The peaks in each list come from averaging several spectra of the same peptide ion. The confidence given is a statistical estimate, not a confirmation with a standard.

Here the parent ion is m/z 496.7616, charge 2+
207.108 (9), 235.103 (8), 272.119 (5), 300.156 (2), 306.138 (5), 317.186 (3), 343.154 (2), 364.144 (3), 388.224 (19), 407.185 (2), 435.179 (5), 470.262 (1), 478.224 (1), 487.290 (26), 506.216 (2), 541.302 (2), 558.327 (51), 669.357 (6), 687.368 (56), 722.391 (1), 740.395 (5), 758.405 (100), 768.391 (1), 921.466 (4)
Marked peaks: y3 +AAR at 317.186, y4 +A at 388.224, y5 +V at 487.290, y6 +A at 558.327, y7 +E at 687.368, y8 +A at 758.405, y9 +Y at 921.466, b2 +AY at 235.103, b3 +A at 306.138, b4 +E at 435.179, b5 +A at 506.216, y5-NH3 at 470.262, y6-NH3 at 541.302, y7-H2O at 669.357, y8-H2O at 740.395, a2 at 207.108, a4 at 407.185, a5 at 478.224, AEA internal at 272.119, YAE internal at 364.144
Peptide: AYAEAVAAAR - almost certain
Mods: none; Molecular formula: C43H69N13O14; Calculated monoisotopic mass: 991.5087 Da; Share of listed intensity explained: 98%; Bond coverage: 7 of 9; Residues whose order the peaks leave open: A8-R10

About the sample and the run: This sample is of Zea mays origin. Fragmentation used: CID.